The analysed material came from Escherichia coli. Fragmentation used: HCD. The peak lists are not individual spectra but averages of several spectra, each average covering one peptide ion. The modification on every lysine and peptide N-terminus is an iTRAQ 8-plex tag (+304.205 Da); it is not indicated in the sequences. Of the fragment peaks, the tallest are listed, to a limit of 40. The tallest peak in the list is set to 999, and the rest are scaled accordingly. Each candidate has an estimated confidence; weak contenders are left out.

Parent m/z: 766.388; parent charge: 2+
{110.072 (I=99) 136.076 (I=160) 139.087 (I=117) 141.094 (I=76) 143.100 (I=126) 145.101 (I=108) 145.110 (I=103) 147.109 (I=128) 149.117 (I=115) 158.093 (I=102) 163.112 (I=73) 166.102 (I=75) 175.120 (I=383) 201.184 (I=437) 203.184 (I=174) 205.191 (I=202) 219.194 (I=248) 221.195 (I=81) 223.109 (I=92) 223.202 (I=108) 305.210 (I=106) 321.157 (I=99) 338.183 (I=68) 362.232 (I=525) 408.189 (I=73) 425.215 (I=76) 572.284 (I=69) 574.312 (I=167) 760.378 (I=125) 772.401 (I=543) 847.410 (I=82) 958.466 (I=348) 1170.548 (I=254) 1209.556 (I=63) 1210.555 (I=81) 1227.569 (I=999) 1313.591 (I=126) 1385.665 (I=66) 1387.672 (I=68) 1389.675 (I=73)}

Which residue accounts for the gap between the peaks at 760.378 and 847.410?
The observed gap, 87.032, agrees with the residue mass of serine (S), 87.032.

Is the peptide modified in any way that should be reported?
No reportable modification.

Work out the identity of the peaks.
y1 = 175.120, y2 = 338.183, y3 = 425.215, y4 = 572.284, y6 = 772.401, y8 = 958.466, y10 = 1170.548, b1 = 362.232, b3 = 574.312, b5 = 760.378, b6 = 847.410, y1-NH3 = 158.093, y2-NH3 = 321.157, y3-NH3 = 408.189, imm. Y = 136.076, intact tag = 305.210

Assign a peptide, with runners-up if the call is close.
GPDADSLFSYR
Reliability: high
Other contenders: none

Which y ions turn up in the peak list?
y1, y2, y3, y4, y6, y8 and y10.

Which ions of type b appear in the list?
b1, b3, b5 and b6.

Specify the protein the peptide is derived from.
NADH-quinone oxidoreductase subunit N (nuoN, P0AFF0), residues 353 to 363.

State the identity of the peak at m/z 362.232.
m/z 362.232 is labelled b1, which refers to the first residue (G), charge 1+.